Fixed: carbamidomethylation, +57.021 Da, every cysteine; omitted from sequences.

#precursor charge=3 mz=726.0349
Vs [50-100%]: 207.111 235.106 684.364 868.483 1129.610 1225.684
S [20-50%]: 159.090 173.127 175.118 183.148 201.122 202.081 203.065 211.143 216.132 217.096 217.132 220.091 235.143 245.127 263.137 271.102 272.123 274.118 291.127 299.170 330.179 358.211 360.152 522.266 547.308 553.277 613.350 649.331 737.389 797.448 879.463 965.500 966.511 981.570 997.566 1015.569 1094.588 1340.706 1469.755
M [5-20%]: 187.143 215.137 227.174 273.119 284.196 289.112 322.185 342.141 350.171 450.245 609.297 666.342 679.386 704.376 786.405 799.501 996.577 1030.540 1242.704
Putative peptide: FSISNSAEDPFIAIHAESKL (0.90)
Elemental formula: C98H150N24O32; Bond coverage: 9 of 19; Measured neutral mass: 2175.083 Da; Termini: one end was not made by the enzyme; Order taken from the database: F1-S2, I3-A7, P10-F11, A16-L20
Peak annotations:
  547.308 y5+
  684.364 y6+ +H
  797.448 y7+ +I
  868.483 y8+ +A
  981.570 y9+ +I
  1225.684 y11+ +PF
  613.350 y11++
  1340.706 y12+ +D
  1469.755 y13+ +E
  235.106 b2+ +FS
  217.096 b2-H2O+
  330.179 b3-H2O+
  207.111 a2+
  271.102 internal SNS-H2O
  273.119 internal NSA
  289.112 internal SNS
  322.185 internal AIH
  358.211 internal PFI
  360.152 internal DPF
  679.386 internal PFIAIH

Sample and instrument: The material is from Homo sapiens. Experimental condition: material: saliva. Digested with trypsin. Spectra were acquired by HCD fragmentation; the instrument was Q Exactive.